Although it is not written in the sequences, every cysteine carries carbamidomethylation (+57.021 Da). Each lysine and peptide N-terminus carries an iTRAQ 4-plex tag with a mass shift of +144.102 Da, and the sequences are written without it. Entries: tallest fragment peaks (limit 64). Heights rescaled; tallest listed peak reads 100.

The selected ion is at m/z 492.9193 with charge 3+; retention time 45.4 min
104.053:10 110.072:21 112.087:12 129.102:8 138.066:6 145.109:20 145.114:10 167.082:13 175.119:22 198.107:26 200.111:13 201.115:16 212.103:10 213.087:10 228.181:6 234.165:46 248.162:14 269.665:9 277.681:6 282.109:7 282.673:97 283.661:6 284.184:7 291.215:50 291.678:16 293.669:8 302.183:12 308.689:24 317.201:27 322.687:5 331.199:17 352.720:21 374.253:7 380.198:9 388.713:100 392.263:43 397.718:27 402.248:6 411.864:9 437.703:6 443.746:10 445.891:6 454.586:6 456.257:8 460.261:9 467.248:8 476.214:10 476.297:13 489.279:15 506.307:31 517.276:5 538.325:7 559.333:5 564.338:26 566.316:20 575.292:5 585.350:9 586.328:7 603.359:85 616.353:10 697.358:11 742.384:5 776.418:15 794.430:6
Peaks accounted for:
| m/z | ion |
|---|---|
| 291.215 | y1+ |
| 392.263 | y2+ |
| 506.307 | y3+ |
| 603.359 | y4+ |
| 302.183 | y4++ |
| 248.162 | b3++ |
| 437.703 | b6++ |
| 374.253 | y2-H2O+ |
| 489.279 | y3-NH3+ |
| 585.350 | y4-H2O+ |
| 586.328 | y4-NH3+ |
| 293.669 | y4-NH3++ |
| 564.338 | b4-H3PO4+ |
| 282.673 | b4-H3PO4++ |
| 331.199 | b5-H3PO4++ |
| 776.418 | b6-H3PO4+ |
| 388.713 | b6-H3PO4++ |
| 460.261 | precursor-H3PO4+++ |
| 212.103 | int. PN |
| 213.087 | int. PD |
| 112.087 | imm(R-NH3) |
| 145.109 | cleaved tag |
Rank 1: RPPS[Phospho]PDPNTK 0.99
Modifications: phosphorylation on S4; Elemental formula: C55[13C]6H102N17[15N]2O21P; Matched intensity: 54%; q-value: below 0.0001; From protein: Spectrin beta chain, non-erythrocytic 1 (Sptbn1, Q62261); Measured neutral mass: 1475.736 Da; Residues the ladder does not order: R1-P3, S4-D6

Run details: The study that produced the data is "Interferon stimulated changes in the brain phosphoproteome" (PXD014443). The sample comes from Mus musculus. Sample conditions: material: primary astrocytes; extract: singly phosphorylated peptides; fraction: 2. Proteolytic enzyme: trypsin. Instrument: Q Exactive.